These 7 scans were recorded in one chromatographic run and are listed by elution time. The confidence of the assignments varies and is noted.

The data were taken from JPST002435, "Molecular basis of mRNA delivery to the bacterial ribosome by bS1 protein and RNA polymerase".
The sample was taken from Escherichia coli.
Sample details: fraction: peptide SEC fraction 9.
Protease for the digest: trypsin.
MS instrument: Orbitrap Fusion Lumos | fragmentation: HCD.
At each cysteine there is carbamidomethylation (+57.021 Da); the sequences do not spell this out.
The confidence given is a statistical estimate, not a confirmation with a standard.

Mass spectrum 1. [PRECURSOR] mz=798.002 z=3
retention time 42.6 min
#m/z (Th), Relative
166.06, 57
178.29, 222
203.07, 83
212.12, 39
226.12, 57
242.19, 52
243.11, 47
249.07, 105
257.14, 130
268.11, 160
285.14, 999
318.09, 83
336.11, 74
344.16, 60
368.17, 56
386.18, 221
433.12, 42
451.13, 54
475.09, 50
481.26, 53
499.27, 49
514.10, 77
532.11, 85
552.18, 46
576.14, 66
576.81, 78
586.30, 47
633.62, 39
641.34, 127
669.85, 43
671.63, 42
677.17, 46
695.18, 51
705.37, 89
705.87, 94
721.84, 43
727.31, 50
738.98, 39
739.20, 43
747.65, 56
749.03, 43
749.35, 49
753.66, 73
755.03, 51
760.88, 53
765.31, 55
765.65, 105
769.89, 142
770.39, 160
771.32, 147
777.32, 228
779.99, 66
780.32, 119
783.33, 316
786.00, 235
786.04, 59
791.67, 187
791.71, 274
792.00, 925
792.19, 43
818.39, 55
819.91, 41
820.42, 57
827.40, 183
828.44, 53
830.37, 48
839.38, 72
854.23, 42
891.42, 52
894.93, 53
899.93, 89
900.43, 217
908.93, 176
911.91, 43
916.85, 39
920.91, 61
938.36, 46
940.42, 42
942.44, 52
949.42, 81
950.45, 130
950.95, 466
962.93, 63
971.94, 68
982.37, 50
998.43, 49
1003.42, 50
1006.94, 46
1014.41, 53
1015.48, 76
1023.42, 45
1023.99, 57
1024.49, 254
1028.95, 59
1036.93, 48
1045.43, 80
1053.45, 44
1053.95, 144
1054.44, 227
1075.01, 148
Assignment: FHTLSGGKPQVEGAEDYTDSDD with an aluminium ion in place of three protons (+23.958 Da) (unlocalised)
How sure: 0.90
Not ruled out: none
Peak assignments: 249.07 y2, 336.11 y3, 475.09 y4, 576.14 y5, 739.20 y6, 854.23 y7, 1054.44 y20++, 285.14 b2, 386.18 b3, 499.27 b4, 586.30 b5, 828.44 b8, 576.81 b11++, 641.34 b12++, 669.85 b13++, 705.37 b14++, 769.89 b15++, 827.40 b16++, 908.93 b17++, 1028.95 b19++, 318.09 y3-H2O, 938.36 y18-H2O++, 1045.43 y20-H2O++, 368.17 b3-H2O, 481.26 b4-H2O, 760.88 b15-H2O++, 818.39 b16-H2O++, 899.93 b17-H2O++, 950.45 b18-H2O++, 257.14 a2, 792.00 parent-H2O+++, 203.07 SD internal, 226.12 PQ internal, 705.87 b14++ isotope, 770.39 b15++ isotope

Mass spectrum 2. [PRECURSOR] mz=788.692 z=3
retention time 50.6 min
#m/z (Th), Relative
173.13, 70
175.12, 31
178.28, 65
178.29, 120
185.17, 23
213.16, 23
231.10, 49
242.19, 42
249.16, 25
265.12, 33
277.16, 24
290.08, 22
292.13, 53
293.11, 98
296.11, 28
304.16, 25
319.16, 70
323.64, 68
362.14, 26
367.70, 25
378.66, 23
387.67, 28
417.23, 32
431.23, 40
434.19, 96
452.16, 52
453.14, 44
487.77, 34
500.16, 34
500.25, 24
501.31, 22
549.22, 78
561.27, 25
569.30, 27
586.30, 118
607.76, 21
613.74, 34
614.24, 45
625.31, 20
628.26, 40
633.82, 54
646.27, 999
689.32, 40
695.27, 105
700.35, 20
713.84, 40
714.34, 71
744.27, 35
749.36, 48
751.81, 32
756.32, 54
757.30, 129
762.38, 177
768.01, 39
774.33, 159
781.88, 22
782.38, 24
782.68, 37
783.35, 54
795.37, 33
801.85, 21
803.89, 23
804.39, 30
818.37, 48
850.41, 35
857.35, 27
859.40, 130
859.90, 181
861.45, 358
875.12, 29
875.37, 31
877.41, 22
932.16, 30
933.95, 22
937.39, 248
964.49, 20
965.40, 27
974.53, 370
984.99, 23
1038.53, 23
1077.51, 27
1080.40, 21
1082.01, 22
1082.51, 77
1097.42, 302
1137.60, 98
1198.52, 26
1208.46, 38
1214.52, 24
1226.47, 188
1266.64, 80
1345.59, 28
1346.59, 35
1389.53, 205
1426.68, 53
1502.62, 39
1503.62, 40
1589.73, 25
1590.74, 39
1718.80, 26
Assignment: VKENAGYVIYECYQPDDGDK isolated at M+1
How sure: 0.99
Not ruled out: none
Share of listed intensity explained: 76%
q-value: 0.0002
Peak assignments: 319.16 y3, 434.19 y4, 549.22 y5, 646.27 y6, 323.64 y6++, 774.33 y7, 387.67 y7++, 937.39 y8, 1097.42 y9, 1226.47 y10, 613.74 y10++, 1389.53 y11, 695.27 y11++, 1502.62 y12, 751.81 y12++, 762.38 b7, 861.45 b8, 431.23 b8++, 974.53 b9, 487.77 b9++, 1137.60 b10, 569.30 b10++, 1266.64 b11, 633.82 b11++, 1426.68 b12, 713.84 b12++, 1589.73 b13, 795.37 b13++, 859.40 b14++, 628.26 y6-H2O, 756.32 y7-H2O, 757.30 y7-NH3, 378.66 y7-H2O++, 1080.40 y9-NH3, 1208.46 y10-H2O, 625.31 b11-NH3++, 782.68 parent-NH3+++, 185.17 VI-CO internal, 213.16 VI internal, 249.16 IY-CO internal, 265.12 YE-CO internal, 277.16 IY internal, 290.08 EC internal, 292.13 YQ internal, 293.11 YE internal, 452.16 CYQ internal, 453.14 YEC internal, 500.16 PDDGD internal, 614.24 y10++ isotope, 714.34 b12++ isotope, 859.90 b14++ isotope, 1503.62 y12 isotope, 1590.74 b13 isotope

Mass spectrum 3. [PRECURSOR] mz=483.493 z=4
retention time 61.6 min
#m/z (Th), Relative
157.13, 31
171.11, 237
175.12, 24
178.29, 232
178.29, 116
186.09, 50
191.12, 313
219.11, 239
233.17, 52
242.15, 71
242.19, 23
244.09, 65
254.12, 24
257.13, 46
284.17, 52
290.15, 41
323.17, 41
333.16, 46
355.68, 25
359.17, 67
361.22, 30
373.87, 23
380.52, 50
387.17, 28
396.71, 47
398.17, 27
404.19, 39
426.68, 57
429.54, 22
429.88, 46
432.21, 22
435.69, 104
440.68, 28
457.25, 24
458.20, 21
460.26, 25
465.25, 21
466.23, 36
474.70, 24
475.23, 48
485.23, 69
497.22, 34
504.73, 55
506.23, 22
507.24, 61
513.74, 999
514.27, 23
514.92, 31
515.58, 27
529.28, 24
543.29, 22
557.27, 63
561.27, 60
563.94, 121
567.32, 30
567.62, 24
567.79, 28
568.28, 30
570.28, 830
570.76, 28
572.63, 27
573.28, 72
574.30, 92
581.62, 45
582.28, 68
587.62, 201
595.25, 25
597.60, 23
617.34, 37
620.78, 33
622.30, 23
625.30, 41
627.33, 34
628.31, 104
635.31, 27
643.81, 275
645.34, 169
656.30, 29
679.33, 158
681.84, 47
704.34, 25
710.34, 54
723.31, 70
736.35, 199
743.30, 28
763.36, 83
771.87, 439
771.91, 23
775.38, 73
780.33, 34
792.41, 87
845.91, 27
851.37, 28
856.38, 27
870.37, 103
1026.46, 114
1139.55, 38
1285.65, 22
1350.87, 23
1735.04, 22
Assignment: GIAFANAFLGVCHSMAHK
How sure: 0.99
Not ruled out: none
Share of listed intensity explained: 73%
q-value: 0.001
Peak assignments: 284.17 y2, 573.28 y5, 710.34 y6, 355.68 y6++, 870.37 y7, 435.69 y7++, 485.23 y8++, 1026.46 y9, 513.74 y9++, 1139.55 y10, 570.28 y10++, 380.52 y10+++, 643.81 y11++, 429.54 y11+++, 679.33 y12++, 736.35 y13++, 771.87 y14++, 514.92 y14+++, 563.94 y15+++, 587.62 y16+++, 171.11 b2, 242.15 b3, 460.26 b5, 574.30 b6, 645.34 b7, 792.41 b8, 426.68 y7-H2O++, 504.73 y9-H2O++, 561.27 y10-H2O++, 763.36 y14-NH3++, 557.27 b6-NH3, 627.33 b7-H2O, 628.31 b7-NH3, 775.38 b8-NH3, 617.34 a7, 186.09 AN internal, 191.12 AF-CO internal, 219.11 AF internal, 257.13 ANA internal, 290.15 AFA internal, 333.16 FAN internal, 404.19 AFAN internal

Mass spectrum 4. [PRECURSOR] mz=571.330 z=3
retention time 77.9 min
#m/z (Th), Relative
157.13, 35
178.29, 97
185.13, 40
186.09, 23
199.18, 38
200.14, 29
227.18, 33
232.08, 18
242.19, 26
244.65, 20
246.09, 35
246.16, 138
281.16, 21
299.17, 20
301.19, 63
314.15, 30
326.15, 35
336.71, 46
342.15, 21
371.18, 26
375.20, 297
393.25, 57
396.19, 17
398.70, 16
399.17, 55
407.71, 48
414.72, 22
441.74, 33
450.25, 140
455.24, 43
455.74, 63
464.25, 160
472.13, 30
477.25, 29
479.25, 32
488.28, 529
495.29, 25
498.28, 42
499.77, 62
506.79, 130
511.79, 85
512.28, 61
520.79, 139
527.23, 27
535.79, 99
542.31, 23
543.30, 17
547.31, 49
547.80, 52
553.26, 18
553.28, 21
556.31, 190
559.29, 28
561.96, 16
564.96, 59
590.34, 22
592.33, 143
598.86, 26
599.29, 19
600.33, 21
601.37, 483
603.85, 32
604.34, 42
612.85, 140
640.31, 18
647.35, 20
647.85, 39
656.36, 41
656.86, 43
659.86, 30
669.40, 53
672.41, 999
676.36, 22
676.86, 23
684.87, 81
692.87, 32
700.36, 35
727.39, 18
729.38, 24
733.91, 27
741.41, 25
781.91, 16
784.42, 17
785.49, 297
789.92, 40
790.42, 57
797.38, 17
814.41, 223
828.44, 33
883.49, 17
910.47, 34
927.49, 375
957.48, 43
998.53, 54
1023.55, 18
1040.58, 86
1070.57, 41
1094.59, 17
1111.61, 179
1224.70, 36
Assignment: LKGNTGENLLALLEGR(+14.02)
How sure: 0.75
Not ruled out: LKGNTGENLLALLE(+14.02)GR (0.15)
Positional isomers that this scan does not fully resolve.
Peak assignments (best match): 246.16 y2, 375.20 y3, 488.28 y4, 244.65 y4++, 601.37 y5, 301.19 y5++, 672.41 y6, 336.71 y6++, 785.49 y7, 393.25 y7++, 242.19 b2, 700.36 b7, 814.41 b8, 407.71 b8++, 927.49 b9, 464.25 b9++, 1040.58 b10, 520.79 b10++, 1111.61 b11, 556.31 b11++, 1224.70 b12, 612.85 b12++, 669.40 b13++, 733.91 b14++, 727.39 y14-NH3++, 797.38 b8-NH3, 398.70 b8-H2O++, 910.47 b9-NH3, 455.24 b9-H2O++, 455.74 b9-NH3++, 1023.55 b10-NH3, 511.79 b10-H2O++, 512.28 b10-NH3++, 1094.59 b11-NH3, 547.31 b11-H2O++, 547.80 b11-NH3++, 603.85 b12-H2O++, 604.34 b12-NH3++, 157.13 LA-CO internal, 185.13 LA internal, 199.18 LL-CO internal, 227.18 LL internal

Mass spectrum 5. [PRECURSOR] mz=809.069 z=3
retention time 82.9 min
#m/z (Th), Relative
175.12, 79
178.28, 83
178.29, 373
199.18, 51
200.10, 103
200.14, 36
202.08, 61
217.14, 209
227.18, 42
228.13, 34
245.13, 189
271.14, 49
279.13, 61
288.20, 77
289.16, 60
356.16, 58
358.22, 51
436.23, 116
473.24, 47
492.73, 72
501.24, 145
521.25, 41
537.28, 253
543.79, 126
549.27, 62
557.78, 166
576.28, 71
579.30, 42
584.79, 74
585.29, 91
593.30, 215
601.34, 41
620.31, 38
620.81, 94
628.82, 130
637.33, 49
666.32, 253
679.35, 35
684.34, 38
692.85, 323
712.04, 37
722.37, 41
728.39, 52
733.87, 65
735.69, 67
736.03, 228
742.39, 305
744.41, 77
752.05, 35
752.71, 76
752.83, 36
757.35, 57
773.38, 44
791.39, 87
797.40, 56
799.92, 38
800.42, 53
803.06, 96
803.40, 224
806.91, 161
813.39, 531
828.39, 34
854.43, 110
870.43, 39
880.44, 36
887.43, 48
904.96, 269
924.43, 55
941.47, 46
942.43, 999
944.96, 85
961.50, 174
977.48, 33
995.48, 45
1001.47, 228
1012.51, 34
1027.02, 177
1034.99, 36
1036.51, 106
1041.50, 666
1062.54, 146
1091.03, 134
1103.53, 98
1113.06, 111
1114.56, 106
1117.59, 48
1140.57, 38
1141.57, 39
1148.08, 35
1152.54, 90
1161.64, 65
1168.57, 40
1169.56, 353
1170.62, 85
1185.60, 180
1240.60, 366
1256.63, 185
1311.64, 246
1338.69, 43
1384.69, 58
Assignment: MLLDKN(+0.98)GNNLAAQVEFETFNR
How sure: 0.90
Not ruled out: none
Share of listed intensity explained: 70%
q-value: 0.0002
Peak assignments: 175.12 y1, 289.16 y2, 436.23 y3, 537.28 y4, 666.32 y5, 813.39 y6, 942.43 y7, 1041.50 y8, 521.25 y8++, 1169.56 y9, 585.29 y9++, 1240.60 y10, 620.81 y10++, 1311.64 y11, 1091.03 y19++, 245.13 b2, 358.22 b3, 473.24 b4, 601.34 b5, 887.43 b8, 1001.47 b9, 501.24 b9++, 1114.56 b10, 557.78 b10++, 1185.60 b11, 593.30 b11++, 1256.63 b12, 628.82 b12++, 1384.69 b13, 692.85 b13++, 742.39 b14++, 806.91 b15++, 880.44 b16++, 944.96 b17++, 995.48 b18++, 924.43 y7-H2O, 1152.54 y9-NH3, 576.28 y9-H2O++, 492.73 b9-NH3++, 549.27 b10-NH3++, 1168.57 b11-NH3, 584.79 b11-NH3++, 620.31 b12-NH3++, 684.34 b13-NH3++, 733.87 b14-NH3++, 217.14 a2, 803.06 parent-H2O+++, 803.40 parent-NH3+++, 199.18 LL-CO internal, 200.10 AQ internal, 200.14 NL-CO internal, 227.18 LL internal, 228.13 NL internal, 271.14 AAQ internal

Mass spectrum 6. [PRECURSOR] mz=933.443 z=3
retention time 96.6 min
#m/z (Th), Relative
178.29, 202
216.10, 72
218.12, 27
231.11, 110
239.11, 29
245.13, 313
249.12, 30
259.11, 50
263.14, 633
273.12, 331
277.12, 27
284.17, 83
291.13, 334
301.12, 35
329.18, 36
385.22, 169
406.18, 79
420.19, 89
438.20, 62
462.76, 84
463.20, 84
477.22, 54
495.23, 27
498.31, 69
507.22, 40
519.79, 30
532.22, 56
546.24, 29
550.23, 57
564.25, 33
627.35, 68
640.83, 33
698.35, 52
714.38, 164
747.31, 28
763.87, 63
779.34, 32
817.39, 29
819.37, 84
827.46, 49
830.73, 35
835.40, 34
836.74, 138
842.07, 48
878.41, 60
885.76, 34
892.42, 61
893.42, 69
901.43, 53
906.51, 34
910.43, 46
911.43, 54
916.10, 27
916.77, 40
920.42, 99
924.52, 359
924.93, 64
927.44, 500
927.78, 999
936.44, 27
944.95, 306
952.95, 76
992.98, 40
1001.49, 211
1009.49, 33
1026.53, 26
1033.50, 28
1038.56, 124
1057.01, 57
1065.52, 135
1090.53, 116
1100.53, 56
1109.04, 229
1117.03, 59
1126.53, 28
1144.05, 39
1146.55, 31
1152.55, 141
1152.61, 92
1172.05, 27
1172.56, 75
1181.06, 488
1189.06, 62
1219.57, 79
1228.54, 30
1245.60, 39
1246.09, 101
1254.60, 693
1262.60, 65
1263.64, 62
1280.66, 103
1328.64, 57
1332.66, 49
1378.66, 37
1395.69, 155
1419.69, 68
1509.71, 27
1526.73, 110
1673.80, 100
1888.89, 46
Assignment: E(+14.02)FFGSSQLSQFMDQNNPLSEITHK
How sure: 0.90
Not ruled out: none
Share of listed intensity explained: 77%
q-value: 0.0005
Peak assignments: 284.17 y2, 385.22 y3, 498.31 y4, 627.35 y5, 714.38 y6, 827.46 y7, 924.52 y8, 462.76 y8++, 1038.56 y9, 519.79 y9++, 1152.61 y10, 1280.66 y11, 640.83 y11++, 1395.69 y12, 698.35 y12++, 1526.73 y13, 763.87 y13++, 1673.80 y14, 901.43 y15++, 1888.89 y16, 944.95 y16++, 1001.49 y17++, 1065.52 y18++, 1109.04 y19++, 1152.55 y20++, 1181.06 y21++, 1254.60 y22++, 836.74 y22+++, 885.76 y23+++, 291.13 b2, 438.20 b3, 495.23 b4, 910.43 b8, 906.51 y8-H2O, 1263.64 y11-NH3, 1378.66 y12-NH3, 1509.71 y13-NH3, 936.44 y16-NH3++, 992.98 y17-NH3++, 1057.01 y18-NH3++, 1100.53 y19-NH3++, 1144.05 y20-NH3++, 1172.05 y21-H2O++, 1172.56 y21-NH3++, 1245.60 y22-H2O++, 1246.09 y22-NH3++, 273.12 b2-H2O, 420.19 b3-H2O, 477.22 b4-H2O, 564.25 b5-H2O, 779.34 b7-H2O, 892.42 b8-H2O, 263.14 a2, 927.44 parent-H2O+++, 927.78 parent-NH3+++, 216.10 SQ internal, 239.11 TH internal, 329.18 SQL internal, 893.42 b8-H2O isotope

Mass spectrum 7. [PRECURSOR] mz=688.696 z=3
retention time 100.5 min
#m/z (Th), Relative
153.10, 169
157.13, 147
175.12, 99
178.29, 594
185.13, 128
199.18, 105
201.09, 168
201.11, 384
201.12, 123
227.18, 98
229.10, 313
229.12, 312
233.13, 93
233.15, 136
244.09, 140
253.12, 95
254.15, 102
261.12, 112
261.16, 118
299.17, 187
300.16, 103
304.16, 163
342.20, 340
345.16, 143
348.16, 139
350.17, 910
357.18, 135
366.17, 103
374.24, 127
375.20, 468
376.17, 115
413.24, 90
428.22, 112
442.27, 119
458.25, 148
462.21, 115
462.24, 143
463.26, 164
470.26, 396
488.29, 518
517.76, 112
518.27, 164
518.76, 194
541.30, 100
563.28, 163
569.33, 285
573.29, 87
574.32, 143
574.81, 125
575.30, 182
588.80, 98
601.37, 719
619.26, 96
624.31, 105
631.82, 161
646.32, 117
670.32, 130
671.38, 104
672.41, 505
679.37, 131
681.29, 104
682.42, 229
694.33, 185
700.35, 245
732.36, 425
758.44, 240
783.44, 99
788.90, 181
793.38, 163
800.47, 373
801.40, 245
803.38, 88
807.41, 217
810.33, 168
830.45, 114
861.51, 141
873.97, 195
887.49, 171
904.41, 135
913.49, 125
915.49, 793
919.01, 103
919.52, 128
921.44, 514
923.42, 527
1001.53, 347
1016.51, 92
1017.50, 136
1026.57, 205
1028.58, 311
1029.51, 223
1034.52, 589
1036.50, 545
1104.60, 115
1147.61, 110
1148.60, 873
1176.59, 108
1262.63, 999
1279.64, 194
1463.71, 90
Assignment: FSEW(+31.99)VELLLDQALLAER
How sure: 0.85
Not ruled out: none
Share of listed intensity explained: 29%
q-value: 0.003
Peak assignments: 175.12 y1, 304.16 y2, 375.20 y3, 488.29 y4, 601.37 y5, 672.41 y6, 800.47 y7, 915.49 y8, 458.25 y8++, 1028.58 y9, 681.29 b5, 810.33 b6, 923.42 b7, 1036.50 b8, 1463.71 b12, 783.44 y7-NH3, 342.20 VEL internal, 357.18 LDQ internal, 428.22 LDQA internal, 470.26 LLDQ internal